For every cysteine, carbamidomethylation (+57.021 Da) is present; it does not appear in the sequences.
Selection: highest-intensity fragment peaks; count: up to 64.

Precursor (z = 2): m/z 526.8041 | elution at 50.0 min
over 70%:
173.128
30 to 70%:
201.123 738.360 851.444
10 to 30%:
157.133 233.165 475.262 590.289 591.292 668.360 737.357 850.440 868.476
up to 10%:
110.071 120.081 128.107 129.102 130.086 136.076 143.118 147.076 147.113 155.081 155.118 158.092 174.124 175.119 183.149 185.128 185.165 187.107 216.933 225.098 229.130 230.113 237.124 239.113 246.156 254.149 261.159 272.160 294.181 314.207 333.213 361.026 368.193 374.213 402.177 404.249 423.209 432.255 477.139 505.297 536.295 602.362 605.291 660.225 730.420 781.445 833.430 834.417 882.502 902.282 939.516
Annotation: y1-H2O (129.10), y1-NH3 (130.09), immonium Y (136.08), y1 (147.11), a2 (157.13), b2 (185.13), b3-H2O (254.15), b3 (272.16), y3 (333.21), y4 (404.25), y5 (505.30), y6 (668.36), y7 (781.45), y8-NH3 (851.44), y8 (868.48), y9 (939.52)
Sequence: LASLYTASVK
Confidence: 0.99
Calculated mass: 1051.5914 Da
Mass error: +2.2 ppm
Backbone bonds with an ion: 8 of 9
Observed mass: 1051.594 Da
Stretches of unproven order: S8-V9

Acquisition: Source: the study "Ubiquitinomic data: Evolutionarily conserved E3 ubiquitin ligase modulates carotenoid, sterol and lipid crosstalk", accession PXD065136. Taxonomy: Phaffia rhodozyma. Sample details: strain: CBS 6938; material: cells; time: 12 h culture; extract: K-ε-GG ubiquitin remnant peptide enrichment. Proteins were proteolysed with trypsin. Fragmentation by HCD; spectra measured on Q Exactive HF-X.